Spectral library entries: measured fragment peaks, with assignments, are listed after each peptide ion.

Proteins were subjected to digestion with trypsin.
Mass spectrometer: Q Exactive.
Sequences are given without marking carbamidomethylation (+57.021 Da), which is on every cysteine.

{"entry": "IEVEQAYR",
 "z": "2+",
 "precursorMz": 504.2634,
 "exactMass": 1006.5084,
 "mz": [101.071, 102.055, 110.072, 120.081, 129.102, 135.542, 136.076, 144.866, 147.113, 175.120, 182.131, 183.113, 187.360, 197.130, 201.087, 201.123, 215.139, 240.098, 243.134, 258.108, 270.701, 296.155, 321.155, 338.179, 359.026, 409.220, 428.213, 523.266, 537.277, 574.247, 652.304, 666.317, 765.390, 894.428],
 "h": [36, 149, 130, 35, 131, 39, 230, 36, 40, 321, 36, 59, 40, 36, 39, 159, 423, 62, 424, 70, 40, 38, 60, 49, 50, 46, 49, 72, 236, 103, 79, 341, 999, 578],
 "annotation": ["imm. Q", "imm. E", "", "", "", "", "imm. Y", "", "", "y1+", "", "", "", "", "", "", "a2+", "internal EQ-H2O", "b2+", "internal EQ", "", "", "y2-NH3+", "y2+", "", "y3+", "internal VEQA", "", "y4+", "", "", "y5+", "y6+", "y7+"]}
How sure: 99%

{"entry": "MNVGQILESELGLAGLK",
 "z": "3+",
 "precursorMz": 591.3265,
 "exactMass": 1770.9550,
 "mz": [102.054, 104.053, 112.111, 114.483, 120.081, 129.102, 130.087, 133.086, 136.076, 147.113, 186.087, 197.801, 199.071, 214.118, 217.082, 227.176, 242.150, 246.090, 260.196, 285.156, 299.173, 317.218, 345.159, 384.261, 388.255, 424.869, 530.236, 558.364, 643.324, 671.446, 887.516, 994.356, 1016.557],
 "h": [385, 350, 182, 95, 84, 168, 91, 91, 85, 182, 152, 91, 85, 186, 134, 124, 127, 551, 129, 117, 119, 236, 142, 152, 220, 88, 242, 999, 190, 589, 181, 149, 241],
 "annotation": ["imm. E", "imm. M", "", "", "", "y1-H2O+", "y1-NH3+", "", "", "y1+", "internal GQ", "", "internal ES-H2O", "internal NV", "internal ES", "internal IL", "internal QI", "b2+", "y2+", "internal VGQ", "internal GQI", "y3+", "b3+", "", "y4+", "", "b5+", "y6+", "b6+", "y7+", "y9+", "", "y10+"]}
How sure: 99%